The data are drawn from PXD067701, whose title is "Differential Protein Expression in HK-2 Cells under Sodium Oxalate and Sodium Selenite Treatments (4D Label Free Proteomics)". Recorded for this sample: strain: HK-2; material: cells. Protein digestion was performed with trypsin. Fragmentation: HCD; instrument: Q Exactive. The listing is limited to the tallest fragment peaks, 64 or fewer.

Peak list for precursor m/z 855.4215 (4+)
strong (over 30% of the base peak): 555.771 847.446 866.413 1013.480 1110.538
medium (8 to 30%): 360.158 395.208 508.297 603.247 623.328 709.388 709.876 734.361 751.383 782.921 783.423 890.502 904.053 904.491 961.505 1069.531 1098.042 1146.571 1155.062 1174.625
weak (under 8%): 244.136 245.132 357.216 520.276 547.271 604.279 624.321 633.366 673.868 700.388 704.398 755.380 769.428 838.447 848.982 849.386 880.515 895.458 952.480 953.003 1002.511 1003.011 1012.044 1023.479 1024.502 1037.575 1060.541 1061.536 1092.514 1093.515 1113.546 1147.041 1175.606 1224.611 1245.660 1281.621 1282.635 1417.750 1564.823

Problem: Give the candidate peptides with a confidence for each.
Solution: KDLYLASVFHATAFELDTDGNPFDQDIYGR
ID confidence: very strong

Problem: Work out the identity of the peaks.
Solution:
ion	m/z
y3	395.208
y4	508.297
y6	751.383
y7	866.413
y8	1013.480
y9	1110.538
y9^2	555.771
y11	1281.621
b3	357.216
b4	520.276
b5	633.366
b6	704.398
b8	890.502
b9	1037.575
b10	1174.625
b11	1245.660
b11^2	623.328
b12^2	673.868
b13	1417.750
b13^2	709.388
b14	1564.823
b14^2	782.921
b15^2	847.446
b17^2	961.505
b19^2	1069.531
b20^2	1098.042
b21^2	1155.062
y6-NH3	734.361
y7-NH3	849.386
y9-H2O	1092.514
y9-NH3	1093.515
y10-NH3^2	604.279
b13-H2O^2	700.388
b15-H2O^2	838.447
b16-NH3^2	895.458
b17-H2O^2	952.480
b18-H2O^2	1003.011
b19-H2O^2	1060.541
b21-NH3^2	1146.571
internal-PF	245.132
internal-PFD	360.158
internal-PFDQD	603.247
b14^2 iso1	783.423
y11 iso1	1282.635